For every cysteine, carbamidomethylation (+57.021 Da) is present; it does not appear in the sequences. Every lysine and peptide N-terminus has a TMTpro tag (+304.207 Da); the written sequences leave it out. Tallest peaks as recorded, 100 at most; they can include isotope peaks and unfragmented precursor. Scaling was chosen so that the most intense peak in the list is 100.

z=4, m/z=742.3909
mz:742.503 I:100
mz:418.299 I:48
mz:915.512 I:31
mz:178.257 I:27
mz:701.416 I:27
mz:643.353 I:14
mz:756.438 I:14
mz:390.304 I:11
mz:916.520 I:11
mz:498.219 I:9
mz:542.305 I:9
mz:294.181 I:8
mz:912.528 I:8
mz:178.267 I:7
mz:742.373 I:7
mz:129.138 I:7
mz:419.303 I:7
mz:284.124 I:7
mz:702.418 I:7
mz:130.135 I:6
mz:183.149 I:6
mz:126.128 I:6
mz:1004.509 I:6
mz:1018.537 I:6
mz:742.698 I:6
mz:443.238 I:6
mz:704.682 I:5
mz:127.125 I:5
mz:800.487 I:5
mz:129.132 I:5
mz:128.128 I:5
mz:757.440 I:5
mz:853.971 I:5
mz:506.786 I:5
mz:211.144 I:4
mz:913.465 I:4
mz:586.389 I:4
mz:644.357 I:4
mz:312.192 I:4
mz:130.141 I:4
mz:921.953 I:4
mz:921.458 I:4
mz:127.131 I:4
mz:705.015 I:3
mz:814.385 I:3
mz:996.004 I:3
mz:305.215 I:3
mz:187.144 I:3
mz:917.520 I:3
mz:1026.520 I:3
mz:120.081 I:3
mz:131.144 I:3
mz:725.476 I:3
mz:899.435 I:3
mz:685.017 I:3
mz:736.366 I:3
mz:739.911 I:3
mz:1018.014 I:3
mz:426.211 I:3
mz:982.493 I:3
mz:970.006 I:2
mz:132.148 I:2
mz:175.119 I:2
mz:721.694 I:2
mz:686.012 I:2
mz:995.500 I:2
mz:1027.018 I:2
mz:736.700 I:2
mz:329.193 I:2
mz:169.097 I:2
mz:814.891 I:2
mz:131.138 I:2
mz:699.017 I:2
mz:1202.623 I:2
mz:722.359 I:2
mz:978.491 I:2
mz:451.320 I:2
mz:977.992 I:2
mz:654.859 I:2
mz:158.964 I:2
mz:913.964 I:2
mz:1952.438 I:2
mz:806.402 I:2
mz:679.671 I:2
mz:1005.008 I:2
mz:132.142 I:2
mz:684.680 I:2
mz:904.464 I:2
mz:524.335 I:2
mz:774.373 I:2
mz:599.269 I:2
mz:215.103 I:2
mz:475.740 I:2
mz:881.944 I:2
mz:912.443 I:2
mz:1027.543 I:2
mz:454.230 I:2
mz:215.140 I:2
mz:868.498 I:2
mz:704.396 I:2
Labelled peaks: 418.299: b1; 915.512: b6; 701.416: b4; 643.353: y6; 756.438: y7; 390.304: a1; 916.520: b6+i; 498.219: int(PADVD); 542.305: y5; 294.181: int(PLT-H2O); 912.528: y9; 129.138: reporter ion; 419.303: b1+i; 284.124: int(PAD); 702.418: b4+i; 130.135: reporter ion; 183.149: int(PL-CO); 126.128: reporter ion; 443.238: y4; 127.125: reporter ion; 800.487: b5; 129.132: reporter ion; 128.128: reporter ion; 757.440: y7+i; 211.144: int(PL); 586.389: b3; 644.357: y6+i; 312.192: int(PLT); 130.141: reporter ion; 921.953: y18^2+i; 921.458: y18^2; 127.131: reporter ion; 814.385: y16^2; 305.215: tag ion; 187.144: int(LT-CO); 917.520: b6+2i; 1026.520: y20^2; 131.144: reporter ion; 1018.014: y20-NH3^2; 426.211: y4-NH3; 132.148: reporter ion; 175.119: y1; 1027.018: y20^2+i; 329.193: y3; 169.097: int(PA); 814.891: y16^2+i; 131.138: reporter ion; 978.491: y19^2+i; 977.992: y19^2; 132.142: reporter ion; 215.103: int(DV); 912.443: y18-H2O^2; 215.140: int(LT)
Best match: IPADVDPLTITSSLSSDGVLTVNGPR with a calcium ion in place of two protons (+37.947 Da) (unlocalised)
Confidence: 90%

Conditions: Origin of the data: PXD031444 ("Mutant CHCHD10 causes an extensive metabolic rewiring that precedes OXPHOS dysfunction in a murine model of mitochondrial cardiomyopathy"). The sample material stems from Mus musculus. Sample details: material: heart. The peptides come from proteins digested with trypsin. Spectra were recorded on Orbitrap Fusion Lumos using HCD fragmentation.